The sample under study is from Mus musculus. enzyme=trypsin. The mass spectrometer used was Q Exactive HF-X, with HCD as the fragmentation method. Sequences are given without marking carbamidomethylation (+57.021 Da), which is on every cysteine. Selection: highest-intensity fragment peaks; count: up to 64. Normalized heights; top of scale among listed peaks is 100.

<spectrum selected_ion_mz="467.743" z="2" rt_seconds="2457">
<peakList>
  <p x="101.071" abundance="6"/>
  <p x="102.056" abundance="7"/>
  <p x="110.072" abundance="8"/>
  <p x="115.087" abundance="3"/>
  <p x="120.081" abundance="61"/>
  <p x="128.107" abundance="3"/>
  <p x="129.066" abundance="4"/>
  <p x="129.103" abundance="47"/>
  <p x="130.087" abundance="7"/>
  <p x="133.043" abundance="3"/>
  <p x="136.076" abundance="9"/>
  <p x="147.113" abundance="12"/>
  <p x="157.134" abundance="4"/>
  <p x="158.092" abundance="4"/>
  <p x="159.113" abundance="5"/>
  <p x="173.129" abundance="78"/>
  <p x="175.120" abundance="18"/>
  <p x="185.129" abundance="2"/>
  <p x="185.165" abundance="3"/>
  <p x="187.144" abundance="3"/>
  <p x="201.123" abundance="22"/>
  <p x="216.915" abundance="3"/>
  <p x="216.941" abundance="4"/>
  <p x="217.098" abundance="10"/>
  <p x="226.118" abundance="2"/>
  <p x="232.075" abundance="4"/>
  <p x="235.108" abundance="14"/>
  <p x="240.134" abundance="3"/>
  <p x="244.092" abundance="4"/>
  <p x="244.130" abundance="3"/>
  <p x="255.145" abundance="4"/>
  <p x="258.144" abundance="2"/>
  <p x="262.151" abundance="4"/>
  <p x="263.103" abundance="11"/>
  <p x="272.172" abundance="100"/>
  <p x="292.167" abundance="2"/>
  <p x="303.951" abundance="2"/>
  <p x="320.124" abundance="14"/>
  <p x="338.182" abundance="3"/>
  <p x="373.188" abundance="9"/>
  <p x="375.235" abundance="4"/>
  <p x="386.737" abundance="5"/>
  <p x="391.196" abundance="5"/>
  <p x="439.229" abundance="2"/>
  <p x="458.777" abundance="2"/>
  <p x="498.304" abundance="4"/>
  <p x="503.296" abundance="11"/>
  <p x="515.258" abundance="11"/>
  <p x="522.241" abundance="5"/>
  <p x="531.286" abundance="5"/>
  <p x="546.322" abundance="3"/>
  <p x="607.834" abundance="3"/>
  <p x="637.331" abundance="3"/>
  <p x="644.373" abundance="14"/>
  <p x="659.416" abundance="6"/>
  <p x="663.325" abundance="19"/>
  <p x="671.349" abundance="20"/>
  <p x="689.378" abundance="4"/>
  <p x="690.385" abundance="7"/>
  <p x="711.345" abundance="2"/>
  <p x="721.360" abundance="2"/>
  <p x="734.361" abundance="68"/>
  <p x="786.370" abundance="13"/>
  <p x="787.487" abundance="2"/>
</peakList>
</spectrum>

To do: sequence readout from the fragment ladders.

With m/z 467.743 and charge 2+, the precursor has a neutral mass of 933.471 Da.

y ions read from the C-terminal end; the starting point is water plus a proton (19.018):
y1 175.120: +156.102 = R
y2 262.151: +87.031 = S
y3 375.235: +113.084 = L/I
y4 503.296: +128.061 = Q
y5 663.325: +160.029 = C(+57.02)
y6 734.361: +71.036 = A
From the last y ion to the intact peptide (MH+): 200.12 = perhaps L/I + S, or T + V (order unknown)

That gives [200.12]ACQLSR; these steps do not settle the rest. Any L could be I.

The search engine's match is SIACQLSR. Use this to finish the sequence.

SI weighs 200.116, for the gap of 200.12.
The peptide's calculated mass is 933.470 Da.

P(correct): 99%
Annotation:
101.071  immonium Q
133.043  immonium C(cam)
158.092  y1-NH3
173.129  a2
175.120  y1
201.123  b2
262.151  y2
375.235  y3
503.296  y4
663.325  y5
734.361  y6
Apparently also in the isolation window: FDGVQDPR, charge 2, m/z 467.23; its peaks: b2 263.103, y2 272.172, b3 320.124, y4 515.258, y6 671.349, y7 786.370